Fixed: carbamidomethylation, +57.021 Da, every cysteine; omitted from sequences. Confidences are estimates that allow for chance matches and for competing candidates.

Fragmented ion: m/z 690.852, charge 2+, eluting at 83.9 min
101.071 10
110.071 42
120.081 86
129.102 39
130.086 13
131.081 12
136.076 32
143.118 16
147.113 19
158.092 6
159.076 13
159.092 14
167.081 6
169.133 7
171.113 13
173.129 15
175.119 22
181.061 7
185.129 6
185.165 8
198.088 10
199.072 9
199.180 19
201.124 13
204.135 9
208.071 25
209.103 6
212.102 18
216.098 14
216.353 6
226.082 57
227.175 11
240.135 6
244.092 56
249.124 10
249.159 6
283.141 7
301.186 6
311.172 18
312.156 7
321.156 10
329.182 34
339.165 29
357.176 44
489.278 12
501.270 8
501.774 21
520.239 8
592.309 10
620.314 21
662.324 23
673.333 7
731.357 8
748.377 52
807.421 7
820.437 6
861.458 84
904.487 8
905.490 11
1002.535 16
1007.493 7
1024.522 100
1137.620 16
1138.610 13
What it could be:
- [Formyl]-NTLYLQMNSLR	medium, 70%
- NT[Formyl]LYLQMNSLR	very low, 20%
The site of the modification is ambiguous.
Neutral mass: 1379.689 Da
Ions assigned (first sequence): 175.119 y1+ | 489.278 y4+ | 620.314 y5+ | 748.377 y6+ | 861.458 y7+ | 1024.522 y8+ | 1137.620 y9+ | 244.092 b2+ | 357.176 b3+ | 520.239 b4+ | 158.092 y1-NH3+ | 731.357 y6-NH3+ | 1007.493 y8-NH3+ | 226.082 b2-H2O+ | 339.165 b3-H2O+ | 216.098 a2+ | 329.182 a3+ | 173.129 int. SL-CO | 201.124 int. SL | 101.071 imm Q | 136.076 imm Y

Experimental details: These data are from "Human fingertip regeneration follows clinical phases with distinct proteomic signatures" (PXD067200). The specimen is from Homo sapiens. Experimental condition: material: wound fluid; clinical group: fingertip amputation wound; treatment: silicone finger cap. Protein cleavage by trypsin. Instrument = Q Exactive HF.